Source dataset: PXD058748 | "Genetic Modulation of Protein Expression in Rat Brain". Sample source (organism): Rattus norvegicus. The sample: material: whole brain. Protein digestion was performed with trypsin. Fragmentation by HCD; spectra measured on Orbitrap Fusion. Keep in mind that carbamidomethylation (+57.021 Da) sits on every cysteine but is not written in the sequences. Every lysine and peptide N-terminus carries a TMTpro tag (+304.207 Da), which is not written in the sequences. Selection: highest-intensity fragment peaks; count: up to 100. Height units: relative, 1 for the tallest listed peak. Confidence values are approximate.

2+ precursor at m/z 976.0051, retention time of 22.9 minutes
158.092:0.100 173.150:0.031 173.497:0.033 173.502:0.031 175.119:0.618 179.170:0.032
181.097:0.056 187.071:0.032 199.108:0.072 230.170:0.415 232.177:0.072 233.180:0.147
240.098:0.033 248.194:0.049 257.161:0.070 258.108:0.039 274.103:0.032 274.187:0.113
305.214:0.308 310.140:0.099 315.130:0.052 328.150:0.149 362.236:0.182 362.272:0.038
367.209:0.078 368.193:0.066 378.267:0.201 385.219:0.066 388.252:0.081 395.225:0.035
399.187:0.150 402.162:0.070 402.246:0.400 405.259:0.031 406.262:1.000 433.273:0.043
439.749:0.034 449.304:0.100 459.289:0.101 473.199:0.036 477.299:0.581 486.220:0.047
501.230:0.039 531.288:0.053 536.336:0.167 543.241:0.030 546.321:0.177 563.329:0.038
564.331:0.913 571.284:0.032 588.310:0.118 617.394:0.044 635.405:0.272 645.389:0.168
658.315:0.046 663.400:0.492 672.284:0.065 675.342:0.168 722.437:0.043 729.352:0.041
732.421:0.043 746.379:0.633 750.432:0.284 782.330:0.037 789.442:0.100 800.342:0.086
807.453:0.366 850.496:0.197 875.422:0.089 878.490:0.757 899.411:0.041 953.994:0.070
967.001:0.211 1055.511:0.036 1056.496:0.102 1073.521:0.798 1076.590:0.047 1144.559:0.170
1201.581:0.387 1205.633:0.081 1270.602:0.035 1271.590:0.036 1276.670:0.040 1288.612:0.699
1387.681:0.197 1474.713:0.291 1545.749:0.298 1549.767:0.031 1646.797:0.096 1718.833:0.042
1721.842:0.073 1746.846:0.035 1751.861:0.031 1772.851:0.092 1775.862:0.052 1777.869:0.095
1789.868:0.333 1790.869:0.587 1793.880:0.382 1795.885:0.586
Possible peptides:
1. TASVSGAPTEASGEQVR: 99%
Monoisotopic mass: 1949.9979 Da
Matched intensity: 76%
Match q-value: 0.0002
Species: Rattus norvegicus
Neutral mass: 1949.996 Da
Stretches of unproven order: P8-T9
Marked peaks:
- 406.262: b1
- 564.331: b3
- 1073.521: y10
- 878.490: b7
- 1288.612: y13
- 746.379: y7
- 175.119: y1
- 477.299: b2
- 663.400: b4
- 402.246: y3
- 1201.581: y12
- 807.453: b6
- 305.214: tag ion
- 1545.749: y16
- 1474.713: y15
- 750.432: b5
- 635.405: a4
- 967.001: prec-H2O(2+)
- 378.267: a1
- 850.496: a7
- 1387.681: y14
- 546.321: b3-H2O
- 1144.559: y11
- 675.342: y6
- 645.389: b4-H2O
- 536.336: a3
- 399.187: int APTE
- 328.150: int PTE
- 588.310: y5
- 274.187: y2
- 1056.496: y10-NH3
- 459.289: b2-H2O
- 789.442: b6-H2O
- 158.092: y1-NH3
- 449.304: a2
- 310.140: int PTE-H2O
- 875.422: y8
- 1205.633: b10
- 199.108: int PT
- 257.161: y2-NH3
- 402.162: int SGEQ
- 385.219: y3-NH3
- 181.097: int PT-H2O
- 531.288: y4
- 315.130: int GEQ
- 486.220: int PTEAS
- 1076.590: b9
- 658.315: y6-NH3
- 722.437: a5
- 732.421: b5-H2O
- 729.352: y7-NH3
- 1276.670: b11
- 258.108: int EQ
- 1055.511: y10-H2O
- 1271.590: y13-NH3
- 1270.602: y13-H2O
- 240.098: int EQ-H2O
- 571.284: y5-NH3
- 187.071: int GE
- 274.103: int SGE
- 1549.767: b14
- 543.241: int PTEASG